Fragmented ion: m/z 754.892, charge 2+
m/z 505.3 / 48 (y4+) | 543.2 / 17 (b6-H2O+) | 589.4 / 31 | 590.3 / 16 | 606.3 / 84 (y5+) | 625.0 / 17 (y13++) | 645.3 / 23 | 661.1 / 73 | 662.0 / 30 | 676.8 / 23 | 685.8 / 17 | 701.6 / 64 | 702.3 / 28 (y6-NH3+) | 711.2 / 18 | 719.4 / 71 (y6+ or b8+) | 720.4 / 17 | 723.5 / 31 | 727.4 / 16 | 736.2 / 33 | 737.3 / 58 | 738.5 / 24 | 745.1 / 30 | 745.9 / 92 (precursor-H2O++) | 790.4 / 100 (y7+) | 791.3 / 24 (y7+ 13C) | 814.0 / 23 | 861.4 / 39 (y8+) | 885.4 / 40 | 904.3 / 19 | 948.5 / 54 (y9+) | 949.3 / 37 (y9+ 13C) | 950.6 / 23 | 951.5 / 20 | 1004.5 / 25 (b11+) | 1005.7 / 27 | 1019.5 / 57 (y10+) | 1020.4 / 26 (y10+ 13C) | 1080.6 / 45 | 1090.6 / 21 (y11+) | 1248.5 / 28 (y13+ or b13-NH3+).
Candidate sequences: {"FIGTAASAAITM[Oxidation]NPK": "very high, 99%"}
Mods: oxidation on M12
Formula: C66H109N17O21S
Theoretical neutral mass: 1507.7705 Da
Explained intensity: 52%
Protein: Heat shock 70 kDa protein 14 (KP509_02G028700, A0A8T2V7T7)
Organism: Ceratopteris richardii
Order taken from the database: F1-I2, G3-T4, A9-I10, M12-K15

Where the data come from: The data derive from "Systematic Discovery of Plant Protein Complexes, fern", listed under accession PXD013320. The specimen is from Ceratopteris richardii. Sample conditions: run type: fraction series; material: frond extract; extract: native extract, size exclusion chromatography. For digestion, trypsin was used. Mass spectrometer used: Orbitrap Fusion. MS2 resolution: low (0.5 m/z tolerance).